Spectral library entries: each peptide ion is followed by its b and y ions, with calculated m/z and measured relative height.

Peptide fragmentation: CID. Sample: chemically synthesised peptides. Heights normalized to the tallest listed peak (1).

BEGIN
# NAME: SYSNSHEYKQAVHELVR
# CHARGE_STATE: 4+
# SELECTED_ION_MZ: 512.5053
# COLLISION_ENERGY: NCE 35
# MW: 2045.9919
|m/e|int|assignment|
|---:|---:|---:|
|503.604|1.00|y12+++|
|570.629|0.64|y14+++|
|414.903|0.42|y10+++|
|251.103|0.22|b2+|
|648.286|0.18|b11++|
|653.373|0.16|y5+|
|476.272|0.14|y8++|
|327.190|0.14|y5++|
|484.691|0.13|b8++|
|686.373|0.09|y11++|
|621.851|0.08|y10++|
|387.271|0.08|y3+|
|452.178|0.08|b4+|
|532.615|0.07|y13+++|
|805.311|0.07|b7+|
|676.269|0.07|b6+|
|554.250|0.06|b14+++|
|432.527|0.05|b11+++|
|366.161|0.05|b9+++|
|798.418|0.05|y13++|
|624.967|0.05|b16+++|
|338.135|0.05|b3+|
|548.738|0.05|b9++|
|274.187|0.05|y2+|
|412.243|0.04|y7++|
|376.724|0.04|y6++|
|697.820|0.04|b12++|
|516.314|0.04|y4+|
|612.768|0.04|b10++|
|591.945|0.03|b15+++|
|752.441|0.03|y6+|
|175.119|0.03|y1+|
|540.320|0.03|y9++|
|754.902|0.03|y12++|
|766.350|0.03|b13++|
|408.848|0.03|b10+++|
|403.159|0.03|b7++|
|823.478|0.02|y7+|
|539.210|0.02|b5+|
|360.549|0.02|y9+++|
|275.164|0.01|y7+++|
|936.947|0.01|b16++|
|951.537|0.01|y8+|
|855.440|0.01|y14++|
|968.374|0.01|b8+|
|887.413|0.01|b15++|
|218.462|0.01|y5+++|
|830.871|0.01|b14++|
|1079.632|0.01|y9+|
|194.139|0.01|y3++|
|1224.528|0.01|b10+|
|1295.565|0.01|b11+|
END

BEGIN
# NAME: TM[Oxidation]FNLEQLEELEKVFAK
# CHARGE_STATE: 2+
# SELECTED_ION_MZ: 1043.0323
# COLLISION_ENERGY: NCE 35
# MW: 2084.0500
|m/e|int|assignment|
|---:|---:|---:|
|918.991|1.00|y15++|
|1462.779|0.62|y12+|
|1092.594|0.55|y9+|
|1205.678|0.50|y10+|
|1333.736|0.50|y11+|
|1720.846|0.40|b14+|
|963.551|0.39|y8+|
|592.382|0.36|y5+|
|365.218|0.30|y3+|
|993.471|0.28|b8+|
|834.508|0.27|y7+|
|1575.863|0.19|y13+|
|464.287|0.19|y4+|
|721.424|0.19|y6+|
|1493.683|0.17|b12+|
|623.286|0.17|b5+|
|992.508|0.15|y16++|
|1867.915|0.14|b15+|
|845.457|0.13|y14++|
|969.979|0.13|b16++|
|1122.514|0.11|b9+|
|1689.906|0.11|y14+|
|1251.556|0.11|b10+|
|752.328|0.11|b6+|
|1836.974|0.09|y15+|
|860.927|0.09|b14++|
|510.202|0.09|b4+|
|880.387|0.09|b7+|
|1364.640|0.08|b11+|
|1621.778|0.08|b13+|
|934.461|0.07|b15++|
|788.435|0.04|y13++|
|1938.952|0.03|b16+|
|811.393|0.03|b13++|
|396.159|0.03|b3+|
|482.279|0.03|y8++|
|603.342|0.02|y10++|
END

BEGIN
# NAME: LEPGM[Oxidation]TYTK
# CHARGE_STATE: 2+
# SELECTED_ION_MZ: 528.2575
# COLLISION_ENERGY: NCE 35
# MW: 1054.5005
|m/e|int|assignment|
|---:|---:|---:|
|407.194|1.00|y7++|
|813.381|0.72|y7+|
|243.134|0.24|b2+|
|471.715|0.01|y8++|
|716.328|0.01|y6+|
|512.271|0.01|y4+|
|909.402|0.01|b8+|
|397.208|0.01|b4+|
|659.307|0.01|y5+|
|411.224|0.01|y3+|
|808.355|0.01|b7+|
|544.244|0.01|b5+|
|248.160|0.01|y2+|
|340.187|0.01|b3+|
|645.291|0.01|b6+|
|942.424|0.01|y8+|
|330.157|0.01|y5++|
|256.639|0.01|y4++|
END

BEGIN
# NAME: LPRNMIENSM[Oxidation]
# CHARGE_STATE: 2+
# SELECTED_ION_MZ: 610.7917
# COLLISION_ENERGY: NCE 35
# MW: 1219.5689
|m/e|int|assignment|
|---:|---:|---:|
|725.413|1.00|b6+|
|854.338|0.71|y7+|
|854.455|0.71|b7+|
|968.498|0.43|b8+|
|528.269|0.39|b9++|
|1055.530|0.35|b9+|
|554.250|0.32|y9++|
|253.085|0.27|y2+|
|367.128|0.25|y3+|
|367.245|0.25|b3+|
|496.171|0.17|y4+|
|481.288|0.07|b4+|
|505.723|0.05|y8++|
|1010.439|0.04|y8+|
|484.753|0.03|b8++|
|740.295|0.02|y6+|
|427.731|0.02|b7++|
|1107.492|0.01|y9+|
|211.144|0.01|b2+|
|363.210|0.01|b6++|
|612.329|0.01|b5+|
END